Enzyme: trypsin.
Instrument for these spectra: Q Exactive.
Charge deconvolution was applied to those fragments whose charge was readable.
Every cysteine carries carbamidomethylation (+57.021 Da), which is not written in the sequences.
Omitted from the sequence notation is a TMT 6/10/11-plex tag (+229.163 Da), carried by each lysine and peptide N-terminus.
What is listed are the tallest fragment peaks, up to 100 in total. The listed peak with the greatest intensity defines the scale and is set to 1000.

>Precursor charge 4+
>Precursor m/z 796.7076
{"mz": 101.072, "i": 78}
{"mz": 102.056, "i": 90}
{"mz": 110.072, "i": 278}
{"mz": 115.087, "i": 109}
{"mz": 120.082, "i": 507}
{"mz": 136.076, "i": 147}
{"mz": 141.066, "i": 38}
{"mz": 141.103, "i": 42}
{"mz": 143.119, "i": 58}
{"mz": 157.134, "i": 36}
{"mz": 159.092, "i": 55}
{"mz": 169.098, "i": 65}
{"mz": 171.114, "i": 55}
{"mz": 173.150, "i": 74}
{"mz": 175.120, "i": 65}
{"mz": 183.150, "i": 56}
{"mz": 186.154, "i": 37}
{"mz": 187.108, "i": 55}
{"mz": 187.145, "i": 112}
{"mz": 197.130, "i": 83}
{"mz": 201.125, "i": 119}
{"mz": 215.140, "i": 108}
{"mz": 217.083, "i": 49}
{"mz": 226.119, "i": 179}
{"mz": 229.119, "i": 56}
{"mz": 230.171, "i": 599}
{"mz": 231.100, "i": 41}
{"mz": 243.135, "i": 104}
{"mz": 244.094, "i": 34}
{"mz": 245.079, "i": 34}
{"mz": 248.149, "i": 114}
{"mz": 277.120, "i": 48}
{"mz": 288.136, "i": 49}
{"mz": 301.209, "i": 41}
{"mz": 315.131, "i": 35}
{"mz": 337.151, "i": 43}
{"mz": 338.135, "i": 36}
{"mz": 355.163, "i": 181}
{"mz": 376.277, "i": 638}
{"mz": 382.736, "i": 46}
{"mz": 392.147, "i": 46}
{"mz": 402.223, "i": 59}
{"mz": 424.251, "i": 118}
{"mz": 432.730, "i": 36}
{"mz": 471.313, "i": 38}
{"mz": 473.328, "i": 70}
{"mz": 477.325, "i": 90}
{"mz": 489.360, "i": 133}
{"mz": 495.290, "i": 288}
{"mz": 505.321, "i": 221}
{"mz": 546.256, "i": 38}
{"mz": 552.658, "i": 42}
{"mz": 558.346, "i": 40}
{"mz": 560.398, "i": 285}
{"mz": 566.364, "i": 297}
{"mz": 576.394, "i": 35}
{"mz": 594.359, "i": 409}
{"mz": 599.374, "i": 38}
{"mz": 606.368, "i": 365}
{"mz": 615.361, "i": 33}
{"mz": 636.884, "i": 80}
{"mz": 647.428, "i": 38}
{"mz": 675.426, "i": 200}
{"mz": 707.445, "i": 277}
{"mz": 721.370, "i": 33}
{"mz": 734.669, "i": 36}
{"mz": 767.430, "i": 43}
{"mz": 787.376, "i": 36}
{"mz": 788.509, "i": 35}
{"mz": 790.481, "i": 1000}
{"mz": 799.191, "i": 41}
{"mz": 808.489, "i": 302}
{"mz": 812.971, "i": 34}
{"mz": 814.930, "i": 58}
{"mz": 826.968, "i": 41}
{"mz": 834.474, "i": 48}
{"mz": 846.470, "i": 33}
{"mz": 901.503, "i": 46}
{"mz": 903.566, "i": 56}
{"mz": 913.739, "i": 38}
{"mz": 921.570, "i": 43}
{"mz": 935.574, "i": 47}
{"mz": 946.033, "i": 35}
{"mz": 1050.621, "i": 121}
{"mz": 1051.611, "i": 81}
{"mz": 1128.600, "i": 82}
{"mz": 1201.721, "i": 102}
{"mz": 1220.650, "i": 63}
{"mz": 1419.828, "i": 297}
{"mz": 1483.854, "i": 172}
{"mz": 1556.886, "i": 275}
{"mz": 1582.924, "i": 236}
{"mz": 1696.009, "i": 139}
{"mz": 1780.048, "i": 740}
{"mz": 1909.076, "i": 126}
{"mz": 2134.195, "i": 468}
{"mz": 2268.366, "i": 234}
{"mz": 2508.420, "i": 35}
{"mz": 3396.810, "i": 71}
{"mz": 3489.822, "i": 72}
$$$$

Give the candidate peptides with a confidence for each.
* GHAVITLEPQEPGKGFEFIDAIK	near certain

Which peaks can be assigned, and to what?
101.072 -> imm. Q, 102.056 -> imm. E, 110.072 -> imm. H, 120.082 -> imm. F, 143.119 -> internal AV-28, 171.114 -> internal AV, 187.145 -> internal IT-28, 197.130 -> internal IT-18, 201.125 -> internal ID-28, 215.140 -> internal IT, 226.119 -> internal PQ, 229.119 -> internal ID, 230.171 -> intact tag, 243.135 -> internal LE, 248.149 -> b3(2+), 277.120 -> internal FE, 337.151 -> internal EPQ-18, 355.163 -> internal EPQ, 376.277 -> y1, 424.251 -> b2, 489.360 -> y2, 495.290 -> b3, 560.398 -> y3, 566.364 -> a4, 594.359 -> b4, 675.426 -> y4, 707.445 -> b5, 788.509 -> y5, 790.481 -> b6-18, 808.489 -> b6, 903.566 -> b7-18, 921.570 -> b7, 935.574 -> y6, 946.033 -> y13-18(2+), 1050.621 -> b8, 1780.048 -> y12, 1909.076 -> y13, 2134.195 -> y15

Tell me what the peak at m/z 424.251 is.
It is b2 at m/z 424.251: the first 2 residues (GH), charge 1+.